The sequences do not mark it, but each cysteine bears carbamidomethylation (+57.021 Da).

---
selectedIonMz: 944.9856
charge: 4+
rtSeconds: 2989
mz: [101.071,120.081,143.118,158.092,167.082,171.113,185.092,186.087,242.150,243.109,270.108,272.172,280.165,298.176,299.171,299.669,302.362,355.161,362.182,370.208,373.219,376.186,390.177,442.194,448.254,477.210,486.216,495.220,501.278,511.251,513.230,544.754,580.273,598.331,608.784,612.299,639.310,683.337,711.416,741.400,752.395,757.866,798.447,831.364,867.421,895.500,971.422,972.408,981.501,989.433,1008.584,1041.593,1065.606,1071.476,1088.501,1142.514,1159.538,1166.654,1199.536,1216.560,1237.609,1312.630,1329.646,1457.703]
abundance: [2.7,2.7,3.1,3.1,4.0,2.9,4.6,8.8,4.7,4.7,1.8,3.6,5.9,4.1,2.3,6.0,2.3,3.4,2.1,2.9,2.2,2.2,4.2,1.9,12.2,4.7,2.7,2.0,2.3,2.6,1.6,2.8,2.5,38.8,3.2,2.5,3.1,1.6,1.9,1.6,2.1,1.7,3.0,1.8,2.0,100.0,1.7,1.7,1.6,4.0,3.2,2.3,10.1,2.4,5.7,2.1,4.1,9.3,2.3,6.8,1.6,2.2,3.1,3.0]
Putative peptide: NAGFSPQESAVAGLQGPDLQQLDSSITGIPSIPGATPR 0.99
Precursor mass error: +3.1 ppm; Intensity explained: 89%; Observed mass: 3775.913 Da; Residues whose order the peaks leave open: N1-A2, P6-E8, S9-A10, G16-I26, G34-A35, P37-R38
Assignments: 895.500 is y9+; 598.331 is y6+; 448.254 is y9++; 1065.606 is y11+; 1166.654 is y12+; 186.087 is b2+; 1216.560 is b13+; 299.669 is y6++; 280.165 is internal IPS-H2O; 1088.501 is b11+; 243.109 is b3+; 477.210 is b5+; 242.150 is internal LQ; 185.092 is internal SP; 390.177 is b4+; 1159.538 is b12+; 298.176 is internal IPS; 167.082 is internal SP-H2O; 989.433 is b10+; 272.172 is y2+; 355.161 is internal PQE; 1008.584 is y10+; 158.092 is a2+; 143.118 is internal AV-CO; 1329.646 is b14+; 1457.703 is b15+; 798.447 is y8+; 370.208 is internal LQQ; 171.113 is internal AV; 120.081 is F immonium; 101.071 is Q immonium; 612.299 is internal PQESAV; 1071.476 is b11-NH3+; 299.171 is internal GLQ; 1199.536 is b13-NH3+; 501.278 is y5+; 373.219 is y3+; 362.182 is a4+; 1142.514 is b12-NH3+; 442.194 is internal SPQE; 711.416 is y7+; 831.364 is b8+; 270.108 is internal GPD; 972.408 is b10-NH3+; 971.422 is b10-H2O+; 513.230 is internal PQESA

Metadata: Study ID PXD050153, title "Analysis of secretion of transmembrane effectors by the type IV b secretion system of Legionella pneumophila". Sample from Legionella pneumophila. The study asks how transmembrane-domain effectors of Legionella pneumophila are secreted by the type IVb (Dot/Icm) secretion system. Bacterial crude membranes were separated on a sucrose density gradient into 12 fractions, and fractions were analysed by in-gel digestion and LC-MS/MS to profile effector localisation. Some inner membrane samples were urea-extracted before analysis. The enzyme used for digestion was trypsin. Spectra were acquired by HCD fragmentation; the instrument was Q Exactive.